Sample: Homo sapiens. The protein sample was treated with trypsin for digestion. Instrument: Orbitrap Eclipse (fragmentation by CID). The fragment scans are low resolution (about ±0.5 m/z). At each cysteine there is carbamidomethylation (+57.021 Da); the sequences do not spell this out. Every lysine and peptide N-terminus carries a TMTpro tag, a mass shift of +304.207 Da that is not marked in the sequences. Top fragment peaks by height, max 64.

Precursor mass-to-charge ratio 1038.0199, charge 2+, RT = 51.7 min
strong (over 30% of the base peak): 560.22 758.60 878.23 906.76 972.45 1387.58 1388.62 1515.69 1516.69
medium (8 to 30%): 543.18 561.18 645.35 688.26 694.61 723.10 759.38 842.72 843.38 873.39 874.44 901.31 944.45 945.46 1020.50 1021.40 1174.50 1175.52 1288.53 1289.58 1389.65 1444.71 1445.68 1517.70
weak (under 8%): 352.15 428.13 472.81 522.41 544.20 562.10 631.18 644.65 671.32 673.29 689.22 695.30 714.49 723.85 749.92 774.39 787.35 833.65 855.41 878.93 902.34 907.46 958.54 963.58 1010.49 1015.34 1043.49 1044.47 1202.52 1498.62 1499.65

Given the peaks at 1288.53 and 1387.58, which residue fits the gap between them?
Taking the difference yields 99.05, in agreement with valine (V), residue mass 99.07.

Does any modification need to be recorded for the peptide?
No, none to report.

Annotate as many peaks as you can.
560.22 (y6), 631.18 (y7 +A), 688.26 (y8 +G), 787.35 (y9 +V), 901.31 (y10 +N), 1202.52 (y13 +AVM), 673.29 (b4), 774.39 (b5 +T), 873.39 (b6 +V), 944.45 (b7 +A), 1043.49 (b8 +V), 1174.50 (b9 +M), 1288.53 (b10 +N), 1387.58 (b11 +V), 1444.71 (b12 +G), 1515.69 (b13 +A), 758.60 (b13²⁺), 972.45 (b18²⁺), 543.18 (y6-NH3), 671.32 (y8-NH3), 1015.34 (y11-NH3), 855.41 (b6-H2O), 1498.62 (b13-NH3), 645.35 (a4), 842.72 (y18²⁺ or b15²⁺), 544.20 (y6-NH3 isotope), 561.18 (y6 isotope), 689.22 (y8 isotope), 874.44 (b6 isotope), 902.34 (y10 isotope), 945.46 (b7 isotope), 1175.52 (b9 isotope), 1289.58 (b10 isotope), 1499.65 (b13-NH3 isotope)

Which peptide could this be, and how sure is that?
1. SGSHTVAVMNVGAPAAGMN | high

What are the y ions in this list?
y6, y7, y8, y9, y10 and y13.

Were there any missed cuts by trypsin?
It has none.

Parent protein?
ATP-dependent 6-phosphofructokinase, muscle type (PFKM, P08237), residues 398 to 416.